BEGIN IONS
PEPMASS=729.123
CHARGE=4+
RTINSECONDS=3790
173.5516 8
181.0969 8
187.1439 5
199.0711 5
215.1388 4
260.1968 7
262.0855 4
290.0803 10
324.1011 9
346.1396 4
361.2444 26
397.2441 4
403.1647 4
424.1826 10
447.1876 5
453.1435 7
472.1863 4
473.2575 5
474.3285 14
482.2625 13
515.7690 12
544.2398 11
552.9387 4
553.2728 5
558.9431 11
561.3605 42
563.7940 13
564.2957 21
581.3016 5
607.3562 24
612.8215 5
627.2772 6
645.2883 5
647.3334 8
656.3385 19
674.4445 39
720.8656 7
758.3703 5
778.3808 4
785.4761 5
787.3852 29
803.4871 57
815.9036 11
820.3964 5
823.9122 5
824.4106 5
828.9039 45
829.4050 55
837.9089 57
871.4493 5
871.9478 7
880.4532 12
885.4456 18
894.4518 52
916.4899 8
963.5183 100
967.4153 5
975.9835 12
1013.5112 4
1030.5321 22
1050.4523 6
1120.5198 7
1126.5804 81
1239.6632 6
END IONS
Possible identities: {"VKLEHPPDNPPSFDTLYC[Carbamidomethyl]EISITLK": "near certain"}
Mods: carbamidomethylation on C18
Calculated mass: 2912.4630 Da
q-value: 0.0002
Source protein: Cis-aconitate decarboxylase (Acod1, P54987)
Location: 370-394
Species: Mus musculus
Precursor neutral mass: 2912.463 Da
Residues whose order the peaks leave open: V1-H5, P6-D8, F13-D14, L24-K25
What each peak is: int TL-CO (187.14); int TL (215.14); y2 (260.20); int C[Carbamidomethyl]E-CO (262.09); int C[Carbamidomethyl]E (290.08); int YC[Carbamidomethyl] (324.10); y3 (361.24); int C[Carbamidomethyl]EI (403.16); int PPDN (424.18); int PSFD (447.19); int YC[Carbamidomethyl]E (453.14); y8-H2O²⁺ (473.26); y4 (474.33); y8²⁺ (482.26); b9²⁺ (515.77); int PPSFD (544.24); b15³⁺ (558.94); y5 (561.36); y9²⁺ (563.79); b10²⁺ (564.30); b5 (607.36); b11²⁺ (612.82); int PPSFDT (645.29); b12-H2O²⁺ (647.33); b12²⁺ (656.34); y6 (674.44); b13-H2O²⁺ (720.87); b14-H2O²⁺ (778.38); y7-H2O (785.48); b14²⁺ (787.39); y7 (803.49); b15-H2O²⁺ (828.90); b15-H2O²⁺ iso1 (829.41); b15²⁺ (837.91); b16²⁺ (894.45); b8 (916.49); y8 (963.52); b17²⁺ (975.98); b9-NH3 (1013.51); b9 (1030.53); b19²⁺ (1120.52); y9 (1126.58); y10 (1239.66)

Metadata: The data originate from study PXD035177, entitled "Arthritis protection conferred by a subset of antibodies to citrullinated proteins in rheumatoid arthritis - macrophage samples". The analysed material came from Mus musculus. Sample conditions: material: macrophage protein extract; treatment: LPS stimulation overnight; dose: 500 ng/ml LPS; extract: immunoprecipitation with biotinylated monoclonal antibody. The digest was prepared with trypsin. Run on Orbitrap Fusion Lumos, fragmented with HCD.